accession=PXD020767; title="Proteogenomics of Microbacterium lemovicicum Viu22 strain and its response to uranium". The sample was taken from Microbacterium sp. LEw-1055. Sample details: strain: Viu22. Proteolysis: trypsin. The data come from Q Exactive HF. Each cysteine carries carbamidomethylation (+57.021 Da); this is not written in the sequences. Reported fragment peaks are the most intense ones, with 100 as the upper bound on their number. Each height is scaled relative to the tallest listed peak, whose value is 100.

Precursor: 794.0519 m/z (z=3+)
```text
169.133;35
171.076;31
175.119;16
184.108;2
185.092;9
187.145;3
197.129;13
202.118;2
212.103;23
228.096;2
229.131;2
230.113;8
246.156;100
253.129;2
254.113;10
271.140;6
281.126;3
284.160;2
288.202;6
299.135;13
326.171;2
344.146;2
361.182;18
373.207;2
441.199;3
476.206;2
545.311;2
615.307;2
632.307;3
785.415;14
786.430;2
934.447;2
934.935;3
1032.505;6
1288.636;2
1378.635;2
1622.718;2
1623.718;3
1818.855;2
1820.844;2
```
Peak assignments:
175.119 → y1
246.156 → y2
361.182 → y3
476.206 → y4
785.415 → y7
934.447 → y16++
1032.505 → y18++
230.113 → b3
229.131 → y2-NH3
212.103 → b3-H2O
299.135 → b4-H2O
202.118 → a3
169.133 → internal-PV-CO
185.092 → internal-SP
197.129 → internal-PV
284.160 → internal-SPV
326.171 → internal-PVE
344.146 → internal-VED
441.199 → internal-PVED
Plausible peptides:
1. GATSPVEDFTTGRFEPVLDDAR | 90%
Formula: C103H158N28O37 | Theoretical neutral mass: 2379.1343 Da | Matched intensity: 75% | Bond coverage: 8 of 21 | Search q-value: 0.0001 | Measured neutral mass: 2379.134 Da